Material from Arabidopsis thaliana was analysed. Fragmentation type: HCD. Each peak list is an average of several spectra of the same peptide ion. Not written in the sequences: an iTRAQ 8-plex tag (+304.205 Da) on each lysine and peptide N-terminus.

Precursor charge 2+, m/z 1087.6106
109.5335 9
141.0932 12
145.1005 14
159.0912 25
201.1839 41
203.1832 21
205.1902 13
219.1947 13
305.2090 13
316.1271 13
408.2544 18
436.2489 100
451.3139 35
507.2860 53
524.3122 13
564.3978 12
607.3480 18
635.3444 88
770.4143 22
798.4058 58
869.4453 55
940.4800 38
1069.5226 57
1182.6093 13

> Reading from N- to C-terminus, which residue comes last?
The residue is lysine (K).

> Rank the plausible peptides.
MAQYAAELWELLK 99%

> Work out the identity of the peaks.
451.3139: y1
564.3978: y2
436.2489: b1
507.2860: b2
635.3444: b3
798.4058: b4
869.4453: b5
940.4800: b6
1069.5226: b7
1182.6093: b8
408.2544: a1
607.3480: a3
770.4143: a4
316.1271: int. WE
159.0912: immonium W
305.2090: whole tag